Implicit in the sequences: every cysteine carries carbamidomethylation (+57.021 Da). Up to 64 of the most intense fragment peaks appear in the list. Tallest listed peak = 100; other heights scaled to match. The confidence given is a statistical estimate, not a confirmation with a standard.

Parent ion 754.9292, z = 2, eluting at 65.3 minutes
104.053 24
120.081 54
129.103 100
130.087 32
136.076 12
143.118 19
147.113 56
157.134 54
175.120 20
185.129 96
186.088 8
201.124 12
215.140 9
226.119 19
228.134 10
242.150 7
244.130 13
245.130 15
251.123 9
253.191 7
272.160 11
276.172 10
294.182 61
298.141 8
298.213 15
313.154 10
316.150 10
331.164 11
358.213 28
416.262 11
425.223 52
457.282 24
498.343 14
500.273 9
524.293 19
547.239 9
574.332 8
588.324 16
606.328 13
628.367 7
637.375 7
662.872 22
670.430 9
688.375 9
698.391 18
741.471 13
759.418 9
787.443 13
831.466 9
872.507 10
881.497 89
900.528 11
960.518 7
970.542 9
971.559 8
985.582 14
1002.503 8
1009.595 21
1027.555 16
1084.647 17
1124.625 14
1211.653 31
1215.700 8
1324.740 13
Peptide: LALSDKPFLVMFK (confidence 0.99)
Modified residues: none; Share of listed intensity explained: 77%; Bond coverage: 11 of 12; Precursor neutral mass: 1507.844 Da; Residues the ladder does not order: P7-F8
Peaks accounted for:
129.103	y1-H2O
185.129	b2
881.497	y7
294.182	y2
147.113	y1
120.081	Imm-F
157.134	a2
425.223	y3
130.087	y1-NH3
1211.653	y10
358.213	internal-PFL
457.282	internal-PFLV
104.053	Imm-M
662.872	y11²⁺
1009.595	y8
524.293	y4
698.391	y12²⁺
1084.647	b10
588.324	internal-PFLVM
298.213	b3
245.130	internal-PF
1124.625	y9
985.582	b9
244.130	internal-DK
1324.740	y11
606.328	y10²⁺
201.124	internal-LS
272.160	internal-ALS
331.164	internal-SDK
276.172	y2-H2O
316.150	internal-LSD
313.154	internal-SDK-H2O
500.273	b5
298.141	internal-LSD-H2O
628.367	b6
637.375	y5

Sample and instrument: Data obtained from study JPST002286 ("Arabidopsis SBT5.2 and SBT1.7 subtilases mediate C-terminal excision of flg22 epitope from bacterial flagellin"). Cleaved with trypsin. Fragmentation was carried out by HCD, with Q Exactive as the instrument.